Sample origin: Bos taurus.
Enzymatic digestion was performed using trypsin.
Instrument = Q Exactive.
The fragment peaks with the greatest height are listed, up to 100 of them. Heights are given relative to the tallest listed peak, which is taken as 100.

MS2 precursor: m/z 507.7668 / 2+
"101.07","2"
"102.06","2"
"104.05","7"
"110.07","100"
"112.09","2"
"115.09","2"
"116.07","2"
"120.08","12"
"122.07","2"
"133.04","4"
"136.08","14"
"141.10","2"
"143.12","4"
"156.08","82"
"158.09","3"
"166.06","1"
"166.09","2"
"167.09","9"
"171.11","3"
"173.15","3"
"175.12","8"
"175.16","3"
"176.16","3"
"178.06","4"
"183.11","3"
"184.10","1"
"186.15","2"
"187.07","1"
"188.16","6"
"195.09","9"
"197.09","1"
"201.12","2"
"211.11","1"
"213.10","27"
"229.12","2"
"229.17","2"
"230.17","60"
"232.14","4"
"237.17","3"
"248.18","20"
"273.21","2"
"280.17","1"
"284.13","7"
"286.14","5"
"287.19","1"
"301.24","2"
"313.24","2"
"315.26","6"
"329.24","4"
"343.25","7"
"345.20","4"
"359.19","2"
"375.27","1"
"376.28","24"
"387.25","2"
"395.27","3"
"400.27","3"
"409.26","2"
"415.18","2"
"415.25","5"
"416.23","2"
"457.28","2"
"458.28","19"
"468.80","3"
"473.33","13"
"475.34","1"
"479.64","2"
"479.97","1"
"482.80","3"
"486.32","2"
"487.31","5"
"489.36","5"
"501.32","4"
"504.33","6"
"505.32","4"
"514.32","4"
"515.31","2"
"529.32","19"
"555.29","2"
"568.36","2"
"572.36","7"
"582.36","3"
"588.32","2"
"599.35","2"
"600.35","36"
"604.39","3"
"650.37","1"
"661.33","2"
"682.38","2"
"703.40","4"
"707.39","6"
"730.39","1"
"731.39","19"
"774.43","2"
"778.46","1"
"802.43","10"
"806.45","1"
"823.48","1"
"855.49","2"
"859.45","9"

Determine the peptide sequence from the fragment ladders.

A neutral mass of 1013.519 Da follows from the precursor at m/z 507.7668 with charge 2+.

y ions in order from the C-terminus, measured from water plus a proton (19.018):
y1 156.08: +137.06 = H
y2 213.10: +57.02 = G
y3 284.13: +71.03 = A
y4 415.18: +131.05 = M
From the end of the y ladder to the whole peptide (MH+): 599.35 = an unread stretch

b series, read from the N-terminus, starting from a proton (1.007):
b1 343.25: +342.24 = L/I with the terminal +229.16
b2 458.28: +115.03 = D
b3 529.32: +71.04 = A
b4 600.35: +71.03 = A
b5 731.39: +131.04 = M
b6 802.43: +71.04 = A
b7 859.45: +57.02 = G
Difference between MH+ less water and the last b ion: 137.07 = H

The matched sequence, (tmt)-LDAAMAGH, has a theoretical mass of 1013.517 Da. The mass differences alone cannot distinguish L from I.

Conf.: 99%
Fragment ions:
  104.05 imm M
  110.07 imm H
  156.08 y1
  187.07 internal DA
  195.09 y2-H2O
  213.10 y2
  230.17 cleaved tag
  284.13 y3
  315.26 a1
  343.25 b1
  415.18 y4
  458.28 b2
  501.32 a3
  529.32 b3
  572.36 a4
  600.35 b4
  703.40 a5
  731.39 b5
  774.43 a6
  802.43 b6
  859.45 b7